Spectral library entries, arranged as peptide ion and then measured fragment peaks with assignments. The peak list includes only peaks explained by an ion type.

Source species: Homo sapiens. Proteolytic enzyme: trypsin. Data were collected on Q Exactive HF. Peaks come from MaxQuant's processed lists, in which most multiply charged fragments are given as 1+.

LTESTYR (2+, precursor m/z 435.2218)
102.055 5 Imm-E
112.087 7 Imm-R-NH3
136.076 16 Imm-Y
158.092 3 y1-NH3
175.119 20 y1
187.144 37 a2
197.128 12 b2-H2O
203.103 4 int. TE-CO
213.087 4 int. TE-H2O
215.139 17 b2
231.097 4 int. TE
321.156 4 y2-NH3
326.171 3 b3-H2O
338.182 5 y2
439.230 7 y3
509.235 2 y4-NH3
526.262 46 y4
637.294 13 y5-H2O
638.275 2 y5-NH3
655.304 100 y5
738.341 5 y6-H2O
756.352 76 y6
Est. probability: 99%

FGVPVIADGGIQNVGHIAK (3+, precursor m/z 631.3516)
101.071 17 Imm-Q
110.072 15 Imm-H
120.081 51 Imm-F
129.102 24 y1-H2O
130.086 9 y1-NH3
147.113 29 y1
157.134 10 int. IA-CO
169.133 90 int. VP-CO
177.102 16 a2
185.128 16 int. IA
195.088 5 int. GH
197.128 100 int. VP
201.123 23 y2-NH3
205.097 98 b2
218.150 19 y2
300.155 8 int. IAD
304.165 15 b3
308.171 7 int. GHI
310.212 40 int. PVI
331.234 10 y3
381.249 14 int. PVIA
425.232 12 y8-NH3++
468.293 7 y4
496.276 15 int. PVIAD
525.314 43 y5
582.326 7 y18+++
624.382 9 y6
738.426 40 y7
849.457 22 y8-NH3
866.484 29 y8
1036.588 8 y10
1093.611 42 y11
1208.638 56 y12
1279.675 71 y13
1392.758 69 y14
1491.827 11 y15
1588.879 88 y16
Est. probability: 99%

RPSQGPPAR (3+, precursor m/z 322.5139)
101.071 11 Imm-Q
112.087 9 Imm-R-NH3
127.087 10 int. GP-CO
155.082 8 int. GP
157.108 5 y1-H2O
158.092 4 y1-NH3
169.097 4 int. PA
175.119 42 y1
185.092 3 int. PS
195.113 5 int. PP
216.098 6 int. SQ
220.634 13 y4++
226.124 6 b4-H2O++
237.135 3 b2-NH3
246.156 4 y2
254.161 36 b2
326.182 6 y3-NH3
341.193 7 b3
343.209 100 y3
423.235 3 y4-NH3
440.261 28 y4
469.252 8 b4
497.280 43 y5
508.263 4 b5-H2O
509.247 20 b5-NH3
526.273 52 b5
Est. probability: 99%